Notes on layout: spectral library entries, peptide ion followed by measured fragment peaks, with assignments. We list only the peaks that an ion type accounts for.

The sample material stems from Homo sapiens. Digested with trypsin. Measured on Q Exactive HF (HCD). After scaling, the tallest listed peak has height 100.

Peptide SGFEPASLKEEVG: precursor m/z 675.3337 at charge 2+
120.081	100	imm. F
145.061	4	b2
175.108	5	y2
238.118	3	int(PAS-H2O)
256.129	6	int(PAS)
274.118	3	b3-H2O
286.140	3	y3-H2O
292.129	26	b3
369.213	6	int(PASL)
393.177	6	a4
421.172	7	b4
465.250	2	y9 2+
497.308	8	int(PASLK)
561.287	5	y5
626.349	6	int(PASLKE)
761.402	4	y7
929.494	17	y9
1175.560	5	b11
ID confidence: 99%

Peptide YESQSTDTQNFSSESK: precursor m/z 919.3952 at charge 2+
129.102	26	y1-H2O
136.076	100	imm. Y
216.098	38	int(SQ)
234.145	27	y2
265.118	76	a2
293.113	78	b2
450.219	31	y4
537.252	27	y5
684.321	23	y6
798.361	34	y7
1027.469	18	y9
1243.545	31	y11
1330.573	47	y12
1545.665	20	y14
ID confidence: 99%

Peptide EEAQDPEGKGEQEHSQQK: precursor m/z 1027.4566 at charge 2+
129.103	36	y1-H2O
257.161	15	y2-H2O
284.124	25	int(PEG)
311.135	60	int(EAQ-H2O)
315.129	35	int(AQD)
329.145	27	int(EAQ)
342.129	17	int(DPE)
386.203	22	y3-NH3
412.219	65	int(PEGK)
444.173	48	int(EAQD)
490.263	36	y4
573.217	27	b5
609.311	16	y5-H2O
619.306	70	y11-H2O 2+
627.320	26	y5
670.266	20	b6
732.349	33	y13-H2O 2+
741.352	44	y13 2+
756.364	63	y6
890.379	15	b16 2+
953.934	25	y17-H2O 2+
1013.468	23	y8
1018.452	100	precursor-H2O 2+
1041.446	19	b10
1052.474	20	y9-H2O
1070.483	38	y9
1237.592	15	y11-H2O
1255.604	28	y11
1298.548	28	b12
1384.648	52	y12
1463.687	24	y13-H2O
1481.696	77	y13
ID confidence: 98%

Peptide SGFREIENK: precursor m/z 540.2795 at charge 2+
120.081	25	imm. F
129.102	100	y1-H2O
130.086	27	y1-NH3
145.061	3	b2
147.113	32	y1
244.129	11	y2-NH3
261.156	16	y2
292.130	4	b3
372.188	3	y3-H2O
431.203	5	b4-NH3
448.229	13	b4
549.277	8	a5
560.246	5	b5-NH3
577.273	20	b5
662.362	16	a6
690.357	14	b6
791.405	25	a7
819.400	30	b7
916.415	4	b8-NH3
933.440	14	b8
ID confidence: 99%

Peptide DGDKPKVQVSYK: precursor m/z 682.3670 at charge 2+
129.102	100	y1-H2O
130.087	11	y1-NH3
136.076	8	imm. Y
147.113	21	y1
173.056	4	b2
187.108	4	int(VS)
226.155	7	int(KP)
228.135	4	int(VQ)
244.129	6	int(DK)
270.072	4	b3-H2O
310.177	11	y2
397.208	15	y3
496.280	5	y4
552.350	6	int(PKVQV)
624.331	4	y5
673.355	3	precursor-H2O 2+
673.858	5	precursor-NH3 2+
723.404	6	y6
851.500	6	y7
868.458	4	b8
948.550	45	y8
967.523	8	b9
1054.560	4	b10
1217.614	3	b11
ID confidence: 99%